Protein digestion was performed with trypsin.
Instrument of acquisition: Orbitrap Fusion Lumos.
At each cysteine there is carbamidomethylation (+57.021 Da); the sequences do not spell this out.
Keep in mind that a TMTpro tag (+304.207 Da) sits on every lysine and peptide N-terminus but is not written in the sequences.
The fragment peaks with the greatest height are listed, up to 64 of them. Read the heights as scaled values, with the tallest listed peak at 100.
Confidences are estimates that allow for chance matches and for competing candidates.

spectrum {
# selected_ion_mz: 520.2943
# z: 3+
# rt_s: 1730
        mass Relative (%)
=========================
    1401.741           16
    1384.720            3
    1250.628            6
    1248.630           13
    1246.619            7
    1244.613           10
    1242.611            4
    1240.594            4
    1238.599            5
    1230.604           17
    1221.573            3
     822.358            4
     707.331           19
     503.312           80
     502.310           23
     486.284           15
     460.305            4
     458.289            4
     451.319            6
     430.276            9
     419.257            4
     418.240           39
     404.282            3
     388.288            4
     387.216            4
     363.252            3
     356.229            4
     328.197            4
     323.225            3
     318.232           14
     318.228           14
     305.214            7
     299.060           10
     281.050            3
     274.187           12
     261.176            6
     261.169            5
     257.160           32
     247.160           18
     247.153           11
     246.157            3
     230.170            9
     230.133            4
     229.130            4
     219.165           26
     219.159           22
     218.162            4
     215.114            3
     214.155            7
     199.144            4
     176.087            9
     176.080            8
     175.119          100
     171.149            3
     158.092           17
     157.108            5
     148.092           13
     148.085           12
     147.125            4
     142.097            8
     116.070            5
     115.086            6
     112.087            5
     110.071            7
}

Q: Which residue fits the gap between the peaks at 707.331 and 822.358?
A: With a residue mass of 115.027, aspartate (D) matches the gap of 115.027.

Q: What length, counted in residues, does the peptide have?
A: 9 residues long.

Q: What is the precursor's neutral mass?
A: 1557.861 Da, which is the difference m/z − 1.00728 multiplied by 3.

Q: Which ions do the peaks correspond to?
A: 175.119: y1 +R, 274.187: y2 +V, 418.240: y4 +SG, 707.331: y7 +SSD, 822.358: y8 +D, 157.108: y1-18, 158.092: y1-17, 257.160: y2-17, 112.087: imm(R-17), 305.214: cleaved tag

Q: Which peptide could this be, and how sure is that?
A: KDSSDSGVR (0.99)